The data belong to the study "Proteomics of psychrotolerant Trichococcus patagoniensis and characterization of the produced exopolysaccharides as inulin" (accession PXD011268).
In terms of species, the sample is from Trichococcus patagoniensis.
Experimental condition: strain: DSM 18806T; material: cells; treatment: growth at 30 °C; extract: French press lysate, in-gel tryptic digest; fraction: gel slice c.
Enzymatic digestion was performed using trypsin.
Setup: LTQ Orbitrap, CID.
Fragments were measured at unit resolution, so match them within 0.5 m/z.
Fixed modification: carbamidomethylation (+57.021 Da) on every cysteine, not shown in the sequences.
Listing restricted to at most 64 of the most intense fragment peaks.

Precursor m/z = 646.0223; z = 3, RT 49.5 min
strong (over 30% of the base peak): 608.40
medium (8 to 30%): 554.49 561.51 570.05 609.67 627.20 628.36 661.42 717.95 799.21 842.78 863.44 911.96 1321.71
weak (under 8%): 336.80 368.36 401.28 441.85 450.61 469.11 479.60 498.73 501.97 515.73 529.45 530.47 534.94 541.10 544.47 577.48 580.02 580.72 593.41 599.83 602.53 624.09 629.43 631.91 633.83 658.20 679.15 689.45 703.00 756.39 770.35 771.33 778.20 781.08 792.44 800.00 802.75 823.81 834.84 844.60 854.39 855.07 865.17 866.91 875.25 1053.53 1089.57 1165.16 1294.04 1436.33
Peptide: LPQYLYEEELEKLLR - 99%
Mods: none
Explained intensity: 52%
Cleavages seen: 9 of 14
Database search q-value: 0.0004
From protein: Tyrosine recombinase XerC (xerC, A0A2T5IKV1)
Location: 109-123
Species: Trichococcus patagoniensis
Assigned peaks: y(3) (401.28), y(7)++ (450.61), b(4) (501.97), y(13)-H2O+++ (570.05), y(14)+++ (608.40), y(5) (658.20), y(10)++ (661.42), y(11)++ (717.95), b(6) (778.20), y(12)++ (799.21), y(13)++ (863.44), y(14)++ (911.96), y(10) (1321.71)